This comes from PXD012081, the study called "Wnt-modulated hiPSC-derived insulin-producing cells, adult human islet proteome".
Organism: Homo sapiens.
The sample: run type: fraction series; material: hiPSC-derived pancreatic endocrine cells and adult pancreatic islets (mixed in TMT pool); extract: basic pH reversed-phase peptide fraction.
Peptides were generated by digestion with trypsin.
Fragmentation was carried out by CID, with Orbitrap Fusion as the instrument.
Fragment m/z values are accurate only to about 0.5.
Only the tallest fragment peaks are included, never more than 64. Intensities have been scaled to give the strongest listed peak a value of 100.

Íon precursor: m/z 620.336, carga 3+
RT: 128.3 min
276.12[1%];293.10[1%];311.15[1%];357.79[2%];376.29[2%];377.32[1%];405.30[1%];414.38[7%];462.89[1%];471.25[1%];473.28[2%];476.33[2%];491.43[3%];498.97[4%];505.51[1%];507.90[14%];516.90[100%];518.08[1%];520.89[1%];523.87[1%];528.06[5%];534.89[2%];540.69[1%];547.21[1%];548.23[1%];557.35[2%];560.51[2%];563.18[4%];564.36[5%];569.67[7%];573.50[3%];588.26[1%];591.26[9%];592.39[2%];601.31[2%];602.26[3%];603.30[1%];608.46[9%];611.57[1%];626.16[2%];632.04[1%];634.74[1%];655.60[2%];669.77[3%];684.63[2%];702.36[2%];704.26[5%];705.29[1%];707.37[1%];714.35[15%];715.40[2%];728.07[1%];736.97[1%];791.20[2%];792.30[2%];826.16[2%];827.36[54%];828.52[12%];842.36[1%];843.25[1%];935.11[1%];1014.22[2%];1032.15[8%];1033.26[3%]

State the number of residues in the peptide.
15 residues in total.

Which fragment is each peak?
y5 (591.26), y6 +I (704.26), y7 +S (791.20), y10 2+ +PGS (516.90), b4 (714.35), b5 +L (827.36), b7 2+ +PG (491.43), b8 2+ +S (534.89), y10-H2O 2+ (507.90), y11-H2O 2+ (564.36), y5 M+1 (592.39), y6 M+1 (705.29), b4 M+1 (715.40), b5 M+1 (828.52)

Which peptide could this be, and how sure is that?
[TMT6plex]-IEELLPGSSIDAETR [almost certain]

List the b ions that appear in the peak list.
b4, b5, b7 and b8.

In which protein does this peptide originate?
Serpin B9 (SERPINB9, P50453), residues 144 to 158.

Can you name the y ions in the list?
y5, y6, y7 and y10.

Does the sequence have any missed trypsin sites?
It has none.